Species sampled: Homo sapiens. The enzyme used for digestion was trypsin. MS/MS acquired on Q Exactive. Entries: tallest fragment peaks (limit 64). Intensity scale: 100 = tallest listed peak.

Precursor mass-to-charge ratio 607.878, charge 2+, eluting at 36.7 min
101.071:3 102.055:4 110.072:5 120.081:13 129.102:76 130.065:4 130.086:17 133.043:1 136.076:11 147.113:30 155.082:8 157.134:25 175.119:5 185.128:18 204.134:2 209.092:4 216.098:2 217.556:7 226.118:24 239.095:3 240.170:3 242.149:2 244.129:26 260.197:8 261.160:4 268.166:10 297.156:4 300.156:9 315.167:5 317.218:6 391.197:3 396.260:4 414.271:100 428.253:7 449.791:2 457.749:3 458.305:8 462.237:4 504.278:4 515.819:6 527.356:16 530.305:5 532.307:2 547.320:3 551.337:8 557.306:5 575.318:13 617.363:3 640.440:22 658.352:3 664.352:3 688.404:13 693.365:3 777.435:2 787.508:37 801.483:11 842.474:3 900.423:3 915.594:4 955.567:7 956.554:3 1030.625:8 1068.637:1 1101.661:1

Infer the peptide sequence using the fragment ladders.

The precursor sits at m/z 607.878 with charge 2+, so the neutral mass is 1213.741 Da.

y series from the C-terminal end, starting value H2O + H+ (19.018):
y1 147.113: +128.095 = K
y2 260.197: +113.084 = L/I
y3 317.218: +57.021 = G
y4 414.271: +97.053 = P
y5 527.356: +113.085 = L/I
y6 640.440: +113.084 = L/I
y7 787.508: +147.068 = F
y8 915.594: +128.086 = K
y9 1030.625: +115.031 = D
y10 1101.661: +71.036 = A
The gap from the last y ion to the whole peptide (MH+) is 113.09, which corresponds to L/I

Reading the b ions from the N-terminus, with a proton (1.007) as the start:
b2 185.128: +184.121 = possibly A + L/I
b3 300.156: +115.028 = D
b4 428.253: +128.097 = K
b5 575.318: +147.065 = F
b6 688.404: +113.086 = L/I
b7 801.483: +113.079 = L/I
b9 955.567: +154.084 = possibly G + P
b10 1068.637: +113.070 = L/I
End of the b ladder to MH+ - H2O: 128.10 = K

With a calculated mass of 1213.743 Da, LADKFIIPGLK is the matched peptide. Caveat: nothing in these steps tells L from I.

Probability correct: 0.99
Assigned peaks:
m/z 414.27: y4
m/z 129.10: y1-H2O
m/z 787.51: y7
m/z 147.11: y1
m/z 244.13: int. DK
m/z 157.13: a2
m/z 640.44: y6
m/z 185.13: b2
m/z 130.09: y1-NH3
m/z 527.36: y5
m/z 688.40: b6
m/z 120.08: F immonium
m/z 575.32: b5
m/z 801.48: b7
m/z 268.17: int. IPG
m/z 300.16: b3
m/z 458.31: y8^2+
m/z 551.34: y10^2+
m/z 1030.63: y9
m/z 260.20: y2
m/z 155.08: int. PG
m/z 955.57: b9
m/z 428.25: b4
m/z 515.82: y9^2+
m/z 317.22: y3
m/z 557.31: b5-H2O
m/z 315.17: int. ADK
m/z 462.24: int. ADKF
m/z 915.59: y8
m/z 396.26: y4-H2O
m/z 261.16: int. FI
m/z 504.28: int. DKFI
m/z 391.20: int. DKF
m/z 449.79: y8-NH3^2+
m/z 1101.66: y10
m/z 1068.64: b10